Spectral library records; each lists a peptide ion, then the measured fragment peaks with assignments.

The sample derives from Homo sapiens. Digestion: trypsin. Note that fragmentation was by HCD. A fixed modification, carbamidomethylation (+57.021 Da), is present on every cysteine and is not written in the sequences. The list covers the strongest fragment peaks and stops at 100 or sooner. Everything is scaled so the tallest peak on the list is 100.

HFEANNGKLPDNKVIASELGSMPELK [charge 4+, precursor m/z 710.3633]
110.071(43) [H immonium]  120.080(10) [F immonium]  129.102(48) [y1-H2O+]  130.086(7) [y1-NH3+]
136.075(6)  147.112(10) [y1+]  175.118(5)  185.128(5) [IA internal]
185.164(8) [VI-CO internal]  186.122(9) [GK internal]  197.164(5)  199.107(5) [PE-CO internal]
212.118(7)  213.086(6) [PD internal]  213.159(6) [VI internal]  217.080(7) [SE internal]
227.101(25) [PE internal]  242.185(5) [y2-H2O+]  249.122(5) [FE-CO internal]  257.138(30) [a2+]
260.195(38) [y2+]  277.117(6) [FE internal]  283.137(8)  285.132(62) [b2+]
303.212(5)  327.129(11) [PDN internal]  327.200(5)  340.185(18) [PEL internal]
344.155(9)  357.151(5) [b6++]  396.164(25) [b3-H2O+]  414.173(10) [b3+]
420.186(8)  432.191(5)  432.684(13)  438.194(10)
440.704(9) [b8-H2O++]  441.200(13) [b8-NH3++]  455.223(15) [PDNK internal]  468.279(7) [y4-H2O+]
481.239(6)  483.572(5)  485.211(13) [b4+]  486.289(100) [y4+]
492.252(8)  497.246(25) [b9-H2O++]  498.260(6)  506.252(40) [b9++]
512.925(6)  516.259(9)  522.265(8) [b14+++]  526.924(5)
536.281(21)  549.300(7)  554.295(12)  555.287(5)
563.282(6)  568.301(7)  580.313(10)  599.252(18) [b5+]
608.301(7)  612.290(7) [b11++]  615.281(5)  617.331(13) [y5+]
649.364(9)  650.353(5)  667.374(14) [PDNKVI internal]  669.315(6) [b12++]
669.812(7) [b12++ M+1]  677.824(13)  704.359(18) [y6+]  713.292(14) [b6+]
727.376(9)  733.357(14) [b13++]  738.417(9)  743.366(6) [y7-H2O+]
752.305(6) [b7-H2O+]  753.288(11) [b7-NH3+]  761.382(87) [y7+]  770.316(24) [b7+]
773.888(6) [b14-H2O++]  780.436(5)  782.893(7) [b14++]  787.343(14)
799.405(5)  856.425(12)  874.462(42) [y8+]  881.386(8) [b8-NH3+]
898.406(16) [b8+]  914.481(7) [y17++]  976.464(5)  983.496(5) [a9+]
993.482(18) [b9-H2O+]  1003.512(13) [y9+]  1011.497(11) [b9+]  1090.540(31) [y10+]
1161.575(36) [y11+]  1274.658(25) [y12+]  1373.745(7)  1374.729(6)
ID confidence: 0.99

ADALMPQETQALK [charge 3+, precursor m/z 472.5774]
110.072(14)  115.087(23)  120.081(28)  129.103(20) [y1-H2O+]
130.087(17) [y1-NH3+]  136.076(6)  141.066(35)  147.113(30) [y1+]
157.134(16) [AL-CO internal]  159.077(30) [a2+]  167.082(8)  169.134(5)
175.120(8)  185.129(22) [AL internal]  187.072(46) [b2+]  198.124(7) [PQ-CO internal]
201.124(8)  212.103(5)  217.137(12) [LM-CO internal]  226.119(39) [PQ internal]
230.114(17) [a3+]  240.098(5) [b3-H2O+]  245.132(5) [LM internal]  258.109(100) [b3+]
260.197(26) [y2+]  271.147(5)  288.203(5)  296.126(13)
300.155(31) [DAL internal]  301.152(18) [TQA internal]  301.492(5)  318.113(12)
325.187(19)  326.168(8)  331.235(18) [y3+]  333.664(5)
338.136(6)  341.147(8) [QET-H2O internal]  343.198(26) [a4+]  351.202(6)
353.182(6) [b4-H2O+]  355.161(18) [PQE internal]  359.156(5) [QET internal]  365.220(5)
371.193(40) [b4+]  381.215(5)  389.150(11)  400.221(5) [y7-H2O++]
409.210(11)  412.183(10)  417.247(8)  426.238(11)
430.193(11) [ETQA internal]  431.196(11) [DALM internal]  440.235(5)  442.270(7) [y4-NH3+]
448.747(14) [y8-H2O++]  449.240(40) [y8-NH3++]  451.735(6)  456.214(5)
457.212(5)  457.752(88) [y8++]  459.296(9) [y4+]  462.722(10)
470.195(6)  474.238(11) [a5+]  488.275(7)  489.920(8)
495.256(6)  502.233(17) [b5+]  523.277(10) [y9++]  536.282(11)
541.225(8)  560.342(44) [y5+]  581.233(9)  584.271(7) [PQETQ internal]
586.327(10)  608.342(13)  634.327(5)  638.281(8)
639.203(5)  655.304(10) [PQETQA internal]  665.844(5)  671.374(15) [y6-H2O+]
683.354(10)  689.384(79) [y6+]  694.312(7)  728.438(9)
765.406(5)  768.393(5)  782.404(6)  799.433(5) [y7-H2O+]
800.417(33) [y7-NH3+]  817.441(24) [y7+]  844.504(7)  879.460(21)
896.483(10) [y8-H2O+]  897.476(13) [y8-NH3+]  914.496(66) [y8+]  1045.538(6) [y9+]
ID confidence: 0.99

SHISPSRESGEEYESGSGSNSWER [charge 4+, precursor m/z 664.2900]
101.071(14)  102.056(30) [E immonium]  110.072(44) [H immonium]  115.087(7)
116.071(22)  117.066(8) [SG-CO internal]  119.049(6)  120.081(14)
129.067(8)  129.102(100)  130.050(9)  130.065(18)
130.086(6)  136.076(87) [Y immonium]  145.061(14) [SG internal]  147.076(7)
147.113(9)  155.081(10)  157.134(15)  159.076(6)
159.091(11) [W immonium]  171.113(13)  171.149(8)  173.129(6)
175.119(40) [y1+]  183.113(6)  183.149(7)  185.092(7) [SP internal]
185.128(10)  186.087(6)  187.144(8)  195.088(6)
197.103(13) [a2+]  199.070(6)  199.108(14)  199.144(6)
199.181(9)  202.083(7) [SN internal]  208.072(14)  211.144(6)
212.102(10)  214.081(7)  215.140(7)  225.098(99) [b2+]
226.120(11)  227.102(8)  240.098(6)  251.149(6) [HI internal]
256.129(9)  262.085(12)  304.162(10) [y2+]  320.171(6) [b3-H2O+]
327.166(6)  338.182(40) [b3+]  425.215(10) [b4+]  490.241(13) [y3+]
507.812(9)  542.753(11)  567.743(8)  577.271(22) [y4+]
584.274(15) [b11++]  614.262(8)  623.331(7)  648.792(41) [b12++]
671.367(7)  674.287(7) [y5-NH3+]  691.314(18) [y5+]  697.432(6)
705.031(6)  730.392(25)  730.825(10)  731.371(6)
763.881(9)  778.344(17) [y6+]  790.365(10)  794.844(9) [b14++]
795.333(10)  797.413(11)  818.345(7) [y7-NH3+]  830.356(6)
835.368(29) [y7+]  845.407(9)  846.421(7)  864.433(15)
872.366(9)  903.341(8)  919.411(11)  922.401(18) [y8+]
959.403(16)  961.414(6) [y9-H2O+]  974.453(8)  979.420(12) [y9+]
1014.616(7)  1032.485(6)  1048.440(7) [y10-H2O+]  1066.448(16) [y10+]
1072.492(11)  1102.509(6)  1130.455(9)  1296.591(9) [b12+]
ID confidence: 0.99